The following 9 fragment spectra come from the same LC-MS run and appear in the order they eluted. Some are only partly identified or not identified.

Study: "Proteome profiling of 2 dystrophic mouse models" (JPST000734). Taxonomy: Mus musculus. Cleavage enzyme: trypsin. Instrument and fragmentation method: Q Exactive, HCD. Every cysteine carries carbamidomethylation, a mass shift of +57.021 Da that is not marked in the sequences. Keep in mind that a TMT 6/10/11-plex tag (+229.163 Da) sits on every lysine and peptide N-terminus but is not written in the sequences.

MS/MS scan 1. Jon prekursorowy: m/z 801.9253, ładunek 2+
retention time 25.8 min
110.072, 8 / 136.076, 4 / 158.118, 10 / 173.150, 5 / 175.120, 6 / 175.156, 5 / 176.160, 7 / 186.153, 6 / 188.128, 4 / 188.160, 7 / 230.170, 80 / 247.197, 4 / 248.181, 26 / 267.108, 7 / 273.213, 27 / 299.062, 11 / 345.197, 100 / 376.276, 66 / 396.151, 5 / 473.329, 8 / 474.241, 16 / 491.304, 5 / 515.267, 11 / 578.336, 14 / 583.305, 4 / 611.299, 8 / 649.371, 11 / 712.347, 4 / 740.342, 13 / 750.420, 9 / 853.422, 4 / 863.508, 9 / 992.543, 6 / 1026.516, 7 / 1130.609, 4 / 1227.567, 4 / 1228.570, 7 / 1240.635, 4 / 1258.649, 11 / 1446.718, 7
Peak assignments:
y1 376.28
y2 491.30
y3 578.34
y4 649.37
y5 750.42
y6 863.51
y7 992.54
y9 1258.65
b1 345.20
b2 474.24
b3 611.30
b4 740.34
b5 853.42
b9 1227.57
y9-H2O 1240.64
a3 583.31
a4 712.35
internal EH 267.11
internal EHE 396.15
immonium H 110.07
cleaved tag 230.17
Best hit: N[Deamidated]EHELTASDK
Reliability: almost certain, 99%
Runners-up: none found
Calculated monoisotopic mass: 1601.8303 Da
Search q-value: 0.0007
Protein's organism: Mus musculus

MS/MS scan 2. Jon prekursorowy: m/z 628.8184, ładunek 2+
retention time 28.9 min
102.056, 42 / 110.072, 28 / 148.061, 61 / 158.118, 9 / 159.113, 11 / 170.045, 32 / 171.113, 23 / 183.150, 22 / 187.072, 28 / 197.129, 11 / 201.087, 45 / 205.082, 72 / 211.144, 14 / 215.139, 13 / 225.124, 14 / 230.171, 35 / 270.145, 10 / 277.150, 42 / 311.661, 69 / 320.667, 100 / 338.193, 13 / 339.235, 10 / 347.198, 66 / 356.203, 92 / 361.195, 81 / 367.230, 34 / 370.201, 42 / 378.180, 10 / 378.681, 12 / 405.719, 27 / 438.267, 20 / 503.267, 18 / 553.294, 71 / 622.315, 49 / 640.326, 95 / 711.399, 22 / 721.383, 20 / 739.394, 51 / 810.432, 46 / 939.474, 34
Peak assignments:
y1 148.06
y2 205.08
b1 367.23
b2 438.27
b3 553.29
b4 640.33
b5 739.39
b5++ 370.20
b6 810.43
b6++ 405.72
b7 939.47
y2-H2O 187.07
b4-H2O 622.32
b5-H2O 721.38
b5-H2O++ 361.20
a1 339.24
a5 711.40
internal VA 171.11
internal AE 201.09
immonium E 102.06
immonium H 110.07
cleaved tag 230.17
Best hit: HADSVAELGE
Reliability: almost certain, 99%
Runners-up: none found
Calculated monoisotopic mass: 1255.6247 Da

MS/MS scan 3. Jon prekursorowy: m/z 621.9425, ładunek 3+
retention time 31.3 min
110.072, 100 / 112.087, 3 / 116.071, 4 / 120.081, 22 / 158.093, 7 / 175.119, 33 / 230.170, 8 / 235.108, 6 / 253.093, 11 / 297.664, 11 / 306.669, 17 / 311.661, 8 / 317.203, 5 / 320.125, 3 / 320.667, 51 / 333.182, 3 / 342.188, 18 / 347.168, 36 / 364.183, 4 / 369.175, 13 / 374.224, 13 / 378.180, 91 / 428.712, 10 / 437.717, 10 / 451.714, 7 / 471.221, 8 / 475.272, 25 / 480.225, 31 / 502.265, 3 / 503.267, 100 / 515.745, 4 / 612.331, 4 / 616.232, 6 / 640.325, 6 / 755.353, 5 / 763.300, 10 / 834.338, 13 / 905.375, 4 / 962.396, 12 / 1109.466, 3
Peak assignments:
y1 175.12
y3 347.17
y6 616.23
y7 763.30
y8 834.34
y9 905.38
y10 962.40
y11 1109.47
b1 317.20
b2 374.22
b3 503.27
b4 640.33
b4++ 320.67
b5 755.35
b5++ 378.18
b6++ 451.71
b7++ 480.23
b8++ 515.75
y1-NH3 158.09
b4-H2O++ 311.66
b5-H2O++ 369.18
b7-H2O++ 471.22
a3 475.27
a4 612.33
internal HD 253.09
internal DFG 320.13
immonium H 110.07
immonium R-NH3 112.09
immonium F 120.08
cleaved tag 230.17
Best hit: SGEHDFGAAFDGD[Dehydrated]GDR
Reliability: about even, 45%
Runners-up: SGEHDFGAAFD[Dehydrated]GDGDR - about even, 40%
Positional isomers that this scan does not fully resolve.
Protein's organism: Mus musculus

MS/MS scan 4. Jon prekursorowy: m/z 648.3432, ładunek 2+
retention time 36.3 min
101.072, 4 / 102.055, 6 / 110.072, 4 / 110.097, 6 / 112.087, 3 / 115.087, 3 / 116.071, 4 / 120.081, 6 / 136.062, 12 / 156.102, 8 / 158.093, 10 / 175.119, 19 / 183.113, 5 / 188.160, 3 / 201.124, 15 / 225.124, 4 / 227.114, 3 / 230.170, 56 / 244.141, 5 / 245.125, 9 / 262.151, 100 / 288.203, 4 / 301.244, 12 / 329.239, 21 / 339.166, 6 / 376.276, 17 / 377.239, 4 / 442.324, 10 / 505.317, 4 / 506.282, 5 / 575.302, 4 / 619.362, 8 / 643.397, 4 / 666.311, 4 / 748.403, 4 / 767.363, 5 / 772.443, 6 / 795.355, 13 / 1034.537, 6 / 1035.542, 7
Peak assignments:
y1 175.12
y2 262.15
b1 329.24
b2 442.32
b4 643.40
b5 772.44
b7 1034.54
y1-NH3 158.09
y2-H2O 244.14
y2-NH3 245.13
a1 301.24
internal IS-H2O 183.11
internal IS 201.12
immonium E 102.06
immonium R-NH3 112.09
immonium F 120.08
cleaved tag 230.17
b7 isotope 1035.54
Best hit: VISNEFN[Deamidated]SR
Reliability: almost certain, 99%
Runners-up: none found
Calculated monoisotopic mass: 1294.6720 Da
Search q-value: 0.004
Protein's organism: Mus musculus

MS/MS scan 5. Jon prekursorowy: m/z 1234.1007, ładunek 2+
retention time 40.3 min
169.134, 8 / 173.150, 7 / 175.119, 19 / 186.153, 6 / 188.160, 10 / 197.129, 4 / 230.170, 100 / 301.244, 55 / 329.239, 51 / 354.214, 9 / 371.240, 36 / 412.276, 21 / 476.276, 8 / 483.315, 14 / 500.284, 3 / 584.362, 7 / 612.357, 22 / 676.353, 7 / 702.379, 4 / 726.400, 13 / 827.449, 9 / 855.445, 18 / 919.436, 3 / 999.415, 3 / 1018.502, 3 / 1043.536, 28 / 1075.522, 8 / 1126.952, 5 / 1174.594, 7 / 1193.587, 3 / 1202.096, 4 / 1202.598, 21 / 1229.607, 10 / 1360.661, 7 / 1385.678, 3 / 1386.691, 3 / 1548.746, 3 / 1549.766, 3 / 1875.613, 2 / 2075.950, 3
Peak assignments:
y1 175.12
y3 371.24
y4 500.28
y6 702.38
y9 1043.54
y11 1229.61
y13 1385.68
y14 1548.75
b1 329.24
b2 476.28
b4 676.35
b6 919.44
y3-NH3 354.21
b2-CH4SO 412.28
b3-CH4SO 483.32
b4-CH4SO 612.36
b5-CH4SO 726.40
b6-CH4SO 855.45
b7-CH4SO 1018.50
b8-CH4SO 1075.52
b9-CH4SO 1174.59
b11-CH4SO 1360.66
a1 301.24
precursor-CH4SO++ 1202.10
internal PV-CO 169.13
internal PV 197.13
cleaved tag 230.17
y13 isotope 1386.69
Best hit: VM[Oxidation]AENEYGVGEPTE[Methyl]TTEPVR
Reliability: highly likely, 85%
Runners-up: something else - less likely, 15%
Calculated monoisotopic mass: 2466.1787 Da
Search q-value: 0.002
Protein's organism: Mus musculus

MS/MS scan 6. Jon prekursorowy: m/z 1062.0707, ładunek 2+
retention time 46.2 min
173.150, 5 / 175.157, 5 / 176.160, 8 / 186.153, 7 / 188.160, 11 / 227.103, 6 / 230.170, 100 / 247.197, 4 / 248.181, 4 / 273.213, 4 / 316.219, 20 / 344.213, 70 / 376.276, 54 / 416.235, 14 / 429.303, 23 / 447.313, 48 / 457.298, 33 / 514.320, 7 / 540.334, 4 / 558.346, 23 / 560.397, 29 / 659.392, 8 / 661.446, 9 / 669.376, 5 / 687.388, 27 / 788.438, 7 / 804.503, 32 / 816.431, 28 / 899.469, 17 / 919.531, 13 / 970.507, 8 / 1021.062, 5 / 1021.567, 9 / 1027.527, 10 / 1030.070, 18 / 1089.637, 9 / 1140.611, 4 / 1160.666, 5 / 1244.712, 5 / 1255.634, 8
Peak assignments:
y1 376.28
y2 447.31
y3 560.40
y4 661.45
y5 804.50
y6 919.53
y8 1089.64
y9 1160.67
b1 344.21
b2 457.30
b3 558.35
b4 687.39
b5 816.43
b3-H2O 540.33
b4-H2O 669.38
b6-CH4SO 899.47
b7-CH4SO 970.51
b8-CH4SO 1027.53
b9-CH4SO 1140.61
b10-CH4SO 1255.63
a1 316.22
a2 429.30
a4 659.39
a5 788.44
precursor-CH4SO++ 1030.07
cleaved tag 230.17
Best hit: NLTEEM[Oxidation]AGLDE[Methyl]TIAK
Reliability: highly likely, 90%
Runners-up: none found
Calculated monoisotopic mass: 2122.1233 Da
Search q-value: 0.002

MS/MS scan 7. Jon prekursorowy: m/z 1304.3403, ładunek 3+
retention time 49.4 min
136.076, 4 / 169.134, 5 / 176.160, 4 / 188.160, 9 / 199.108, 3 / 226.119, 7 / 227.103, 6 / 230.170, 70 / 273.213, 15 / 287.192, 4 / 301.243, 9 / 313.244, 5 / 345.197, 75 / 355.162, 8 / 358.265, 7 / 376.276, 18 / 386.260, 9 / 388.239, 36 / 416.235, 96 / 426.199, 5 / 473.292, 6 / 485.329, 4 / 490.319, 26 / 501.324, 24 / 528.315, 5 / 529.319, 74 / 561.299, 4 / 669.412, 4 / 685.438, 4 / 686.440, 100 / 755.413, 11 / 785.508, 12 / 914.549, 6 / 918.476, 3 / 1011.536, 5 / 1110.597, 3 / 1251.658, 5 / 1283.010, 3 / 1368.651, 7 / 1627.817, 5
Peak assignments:
y1 376.28
y2 490.32
y4 686.44
y5 785.51
y6 914.55
b1 345.20
b2 416.24
b3 529.32
b5 755.41
b6 918.48
b10 1368.65
y1-H2O 358.27
y2-NH3 473.29
y4-NH3 669.41
a2 388.24
a3 501.32
internal PE-CO 199.11
internal PQ 226.12
internal PE 227.10
internal PQE 355.16
internal PQEA 426.20
immonium Y 136.08
cleaved tag 230.17
Best hit: DALPEYSTFDVNM[Oxidation]KPVPQEACQEVPVNK as its M+2 isotope
Reliability: more likely than not, 70%
Runners-up: DALPEYSTFDVN[Deamidated]M[Oxidation]KPVPQEACQEVPVNK as its M+1 isotope - less likely, 10%; DALPEYSTFDVNMKP[Oxidation]VPQEACQEVPVNK as its M+2 isotope - less likely, 5%
Protein's organism: Mus musculus

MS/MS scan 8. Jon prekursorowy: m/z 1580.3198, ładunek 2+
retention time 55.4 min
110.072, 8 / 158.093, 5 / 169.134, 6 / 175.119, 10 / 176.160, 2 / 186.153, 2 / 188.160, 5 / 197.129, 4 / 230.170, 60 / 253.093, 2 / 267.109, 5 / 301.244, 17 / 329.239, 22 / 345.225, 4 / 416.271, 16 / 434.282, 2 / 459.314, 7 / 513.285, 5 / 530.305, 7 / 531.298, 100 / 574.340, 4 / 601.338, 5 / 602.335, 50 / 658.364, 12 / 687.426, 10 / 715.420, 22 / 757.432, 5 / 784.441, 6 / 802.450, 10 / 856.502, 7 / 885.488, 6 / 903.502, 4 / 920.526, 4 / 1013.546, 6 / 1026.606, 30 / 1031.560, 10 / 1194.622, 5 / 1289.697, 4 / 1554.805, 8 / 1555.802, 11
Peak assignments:
y1 175.12
y3 345.23
y6 530.31
y7 601.34
y8 658.36
y9 757.43
y10 856.50
y12 1026.61
y16 1554.81
b1 329.24
b2 416.27
b3 531.30
b4 602.34
b5 715.42
b6 802.45
b7 903.50
b8 1031.56
b9 1194.62
y1-NH3 158.09
b3-H2O 513.29
b6-H2O 784.44
b7-H2O 885.49
b8-H2O 1013.55
a1 301.24
a4 574.34
a5 687.43
internal PV-CO 169.13
internal PV 197.13
internal DH 253.09
internal HE 267.11
immonium H 110.07
cleaved tag 230.17
y16 isotope 1555.80
Best hit: VSDAISTQYPVVDHEFDAVVVGAGGAGLR as its M+1 isotope
Reliability: almost certain, 99%
Runners-up: none found
Calculated monoisotopic mass: 3157.6247 Da
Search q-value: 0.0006
Protein's organism: Mus musculus

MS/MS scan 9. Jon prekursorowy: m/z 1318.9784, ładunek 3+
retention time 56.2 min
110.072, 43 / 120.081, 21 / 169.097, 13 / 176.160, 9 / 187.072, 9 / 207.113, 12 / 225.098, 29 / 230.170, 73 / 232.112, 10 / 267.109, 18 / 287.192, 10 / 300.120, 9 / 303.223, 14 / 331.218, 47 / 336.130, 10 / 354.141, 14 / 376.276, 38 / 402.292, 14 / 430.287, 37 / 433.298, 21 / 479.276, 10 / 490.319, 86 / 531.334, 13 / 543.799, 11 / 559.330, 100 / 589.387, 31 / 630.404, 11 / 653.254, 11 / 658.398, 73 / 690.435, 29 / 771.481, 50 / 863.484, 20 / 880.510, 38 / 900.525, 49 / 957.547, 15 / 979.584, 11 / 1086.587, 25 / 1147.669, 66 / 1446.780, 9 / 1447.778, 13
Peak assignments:
y1 376.28
y2 433.30
y3 490.32
y4 589.39
y5 690.44
y6 880.51
y7 979.58
y9 1147.67
y12 1446.78
b1 331.22
b2 430.29
b3 559.33
b4 658.40
b5 771.48
b6 900.53
b7 957.55
b8 1086.59
y6-NH3 863.48
a1 303.22
a2 402.29
a3 531.33
a4 630.40
internal PA 169.10
internal EG 187.07
internal SH 225.10
internal HE 267.11
internal PSD 300.12
internal SHE-H2O 336.13
internal SHE 354.14
immonium H 110.07
immonium F 120.08
cleaved tag 230.17
y12 isotope 1447.78
Best hit: TVEVLEGESCSFECVLSHESPSDPAVW[Trp->Kynurenin]TVGGK
Reliability: highly likely, 90%
Runners-up: none found
Calculated monoisotopic mass: 3953.9069 Da
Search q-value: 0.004
Protein's organism: Mus musculus